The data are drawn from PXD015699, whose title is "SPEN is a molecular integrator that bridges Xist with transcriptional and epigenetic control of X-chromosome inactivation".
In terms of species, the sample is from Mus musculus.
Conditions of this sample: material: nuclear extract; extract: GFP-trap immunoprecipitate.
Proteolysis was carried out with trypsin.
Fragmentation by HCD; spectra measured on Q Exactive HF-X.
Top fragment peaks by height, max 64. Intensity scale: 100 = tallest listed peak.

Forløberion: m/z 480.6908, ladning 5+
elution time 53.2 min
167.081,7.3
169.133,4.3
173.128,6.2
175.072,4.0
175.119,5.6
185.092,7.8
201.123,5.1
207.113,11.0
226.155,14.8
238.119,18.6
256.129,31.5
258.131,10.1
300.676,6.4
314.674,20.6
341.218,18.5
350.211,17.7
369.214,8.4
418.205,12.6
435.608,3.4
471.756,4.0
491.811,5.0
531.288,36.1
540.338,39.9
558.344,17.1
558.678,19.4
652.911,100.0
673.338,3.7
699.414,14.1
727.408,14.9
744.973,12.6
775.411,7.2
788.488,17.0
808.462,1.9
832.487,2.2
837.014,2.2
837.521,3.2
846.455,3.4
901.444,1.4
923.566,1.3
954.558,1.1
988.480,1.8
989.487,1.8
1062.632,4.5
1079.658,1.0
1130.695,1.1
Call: SSSRLPVPSAIPKPATRVPLIGR
Confidence: near certain, 99%
Also possible: none close
Modified residues: none
Calculated mass: 2398.4172 Da
Share of listed intensity explained: 79%
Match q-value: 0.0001
Protein: Proline/serine-rich coiled-coil protein 1 (Psrc1, Q9D0P7)
Position in protein: 240-262
Stretches of unproven order: S3-R4, A10-I11, P12-K13, A15-G22
Labelled peaks:
* 652.911 = y12++
* 540.338 = y10++
* 531.288 = b5
* 256.129 = internal-PSA
* 314.674 = b6++
* 558.678 = y16+++ M+1
* 238.119 = internal-PSA-H2O
* 558.344 = y16+++
* 788.488 = y15++
* 727.408 = b7
* 226.155 = internal-PK
* 699.414 = a7
* 418.205 = b4
* 744.973 = y14++
* 369.214 = internal-PSAI
* 185.092 = internal-PS
* 167.081 = internal-PS-H2O
* 175.119 = y1
* 491.811 = y9++
* 1062.632 = y10-NH3
* 175.072 = b2
* 435.608 = y12+++
* 837.521 = y16++ M+1
* 837.014 = y16++
* 1079.658 = y10